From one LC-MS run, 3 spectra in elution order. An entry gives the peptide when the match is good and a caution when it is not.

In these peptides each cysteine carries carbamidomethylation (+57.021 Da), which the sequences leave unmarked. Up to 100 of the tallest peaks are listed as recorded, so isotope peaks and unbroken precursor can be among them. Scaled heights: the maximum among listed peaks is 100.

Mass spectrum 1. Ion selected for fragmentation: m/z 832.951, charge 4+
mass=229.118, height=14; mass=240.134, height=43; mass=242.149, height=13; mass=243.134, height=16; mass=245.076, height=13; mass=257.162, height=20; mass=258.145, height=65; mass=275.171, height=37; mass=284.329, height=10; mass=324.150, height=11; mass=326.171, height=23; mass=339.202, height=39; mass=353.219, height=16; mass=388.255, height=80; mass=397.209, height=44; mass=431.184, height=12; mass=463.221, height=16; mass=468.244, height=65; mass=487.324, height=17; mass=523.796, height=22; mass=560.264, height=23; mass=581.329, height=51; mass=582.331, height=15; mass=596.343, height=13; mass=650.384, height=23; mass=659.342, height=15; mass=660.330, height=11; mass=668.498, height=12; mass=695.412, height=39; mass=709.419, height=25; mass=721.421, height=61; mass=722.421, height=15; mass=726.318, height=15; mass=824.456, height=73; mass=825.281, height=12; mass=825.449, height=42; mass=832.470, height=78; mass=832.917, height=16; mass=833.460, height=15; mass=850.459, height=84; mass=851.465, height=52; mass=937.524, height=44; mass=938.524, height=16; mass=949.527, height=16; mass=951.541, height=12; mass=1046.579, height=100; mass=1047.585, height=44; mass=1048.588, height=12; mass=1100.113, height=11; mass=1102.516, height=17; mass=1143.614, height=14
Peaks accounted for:
229.118,b2
242.149,int(QL)
243.134,int(LE)
245.076,int(ED)
257.162,y2-H2O
258.145,y2-NH3
275.171,y2
326.171,int(EPV)
339.202,b3-H2O
388.255,y3
397.209,int(PVEA)
468.244,int(PQLE)
487.324,y4
523.796,y9++
581.329,b10-H2O++
650.384,y5
659.342,int(PVEAYV)
695.412,b6
721.421,y6
722.421,y6 isotope
824.456,b7
850.459,y7
851.465,y7 isotope
937.524,b8
938.524,b8 isotope
949.527,y8
1046.579,y9
1047.585,y9 isotope
1048.588,y9 2nd isotope
Rank 1: DIKPQLELIEDEEKLKETEPVEAYVLQK via the M+2 peak
Confidence in the match: 90%
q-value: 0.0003

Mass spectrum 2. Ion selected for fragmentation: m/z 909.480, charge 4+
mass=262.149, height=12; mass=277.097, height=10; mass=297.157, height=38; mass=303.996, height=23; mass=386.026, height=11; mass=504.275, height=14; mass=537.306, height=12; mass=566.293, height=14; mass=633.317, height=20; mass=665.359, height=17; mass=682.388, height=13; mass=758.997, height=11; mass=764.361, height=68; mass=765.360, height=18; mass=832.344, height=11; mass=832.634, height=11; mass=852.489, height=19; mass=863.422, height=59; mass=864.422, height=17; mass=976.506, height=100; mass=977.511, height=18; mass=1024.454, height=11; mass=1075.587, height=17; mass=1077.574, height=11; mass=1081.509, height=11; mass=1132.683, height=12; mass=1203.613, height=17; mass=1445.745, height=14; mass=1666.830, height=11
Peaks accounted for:
262.149,y2
504.275,y4
566.293,b6-NH3
633.317,y5
665.359,b7-NH3
682.388,b7
764.361,y6
765.360,y6 isotope
852.489,b9
863.422,y7
864.422,y7 isotope
976.506,y8
977.511,y8 isotope
1075.587,y9
1445.745,y12
Rank 1: QLGNLGVLGITAPAQYGGSGLGYLEQVLVMEEISR via the M+2 peak
Confidence in the match: 85%
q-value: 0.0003

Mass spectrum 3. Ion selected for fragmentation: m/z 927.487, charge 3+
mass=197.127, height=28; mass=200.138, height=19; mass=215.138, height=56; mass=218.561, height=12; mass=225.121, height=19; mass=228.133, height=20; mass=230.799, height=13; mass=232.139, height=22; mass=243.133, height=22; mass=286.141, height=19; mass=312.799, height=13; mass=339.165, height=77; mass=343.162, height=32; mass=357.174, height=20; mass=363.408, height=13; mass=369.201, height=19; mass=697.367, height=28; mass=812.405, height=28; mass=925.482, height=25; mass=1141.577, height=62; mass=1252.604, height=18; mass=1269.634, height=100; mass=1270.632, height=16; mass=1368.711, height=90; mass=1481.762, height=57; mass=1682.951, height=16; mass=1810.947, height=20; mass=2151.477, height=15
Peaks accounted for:
343.162,b3
697.367,y6
812.405,y7
1368.711,y12
Rank 1: ENVIMTQILPCIKELVSDAN[Deamidated]QHVK
Confidence in the match: 35%
Other contenders: ENVIMTQILPCIKELVSDANQ[Deamidated]HVK (prob. 10%)
The fragments leave the site open.

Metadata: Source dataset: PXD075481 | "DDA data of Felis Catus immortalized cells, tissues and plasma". The sample was sourced from Felis catus. Resource study building a PeptideAtlas of the domestic cat proteome from immortalized feline cell lines, several tissues and serum using DDA proteomics. Tissues come from a single healthy cat, acquired as technical replicate runs; the aim is identification coverage, not comparison between groups. Experimental condition: material: brain tissue; health: healthy. Proteins were subjected to digestion with trypsin. The instrument was Q Exactive HF, and the fragmentation method was HCD.